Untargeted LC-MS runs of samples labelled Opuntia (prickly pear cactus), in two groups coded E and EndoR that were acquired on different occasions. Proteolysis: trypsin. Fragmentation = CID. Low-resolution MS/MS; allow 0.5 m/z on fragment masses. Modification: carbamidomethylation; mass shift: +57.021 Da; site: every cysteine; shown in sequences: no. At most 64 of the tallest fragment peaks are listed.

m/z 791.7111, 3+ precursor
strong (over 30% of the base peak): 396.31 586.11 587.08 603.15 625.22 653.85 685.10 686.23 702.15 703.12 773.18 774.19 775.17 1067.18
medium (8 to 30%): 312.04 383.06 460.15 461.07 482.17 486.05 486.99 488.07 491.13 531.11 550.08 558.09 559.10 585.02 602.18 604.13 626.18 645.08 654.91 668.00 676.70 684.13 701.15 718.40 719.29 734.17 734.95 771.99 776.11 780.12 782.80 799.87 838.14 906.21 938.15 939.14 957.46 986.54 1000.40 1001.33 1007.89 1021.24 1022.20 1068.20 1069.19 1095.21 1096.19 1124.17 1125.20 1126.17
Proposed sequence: YRVENLYEGPMDDPYATAIR
Probability correct: 99%
Mods: none
Molecular formula: C105H157N27O34S
Error: +0.3 ppm
Bonds covered: 10 of 19
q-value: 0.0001
Annotation:
| m/z | ion |
|---|---|
| 396.31 | y7²⁺ |
| 460.15 | y4 |
| 531.11 | y5 |
| 625.22 | y11²⁺ |
| 653.85 | y12²⁺ |
| 676.70 | b11²⁺ |
| 718.40 | y13²⁺ |
| 734.17 | b12²⁺ |
| 799.87 | y14²⁺ |
| 906.21 | y8 |
| 938.15 | b7 |
| 957.46 | b16²⁺ |
| 1007.89 | b17²⁺ |
| 1021.24 | y9 |
| 1022.20 | y9 iso1 |
| 1067.18 | b8 |
| 1068.20 | b8 iso1 |
| 1124.17 | b9 |
| 1125.20 | b9 iso1 |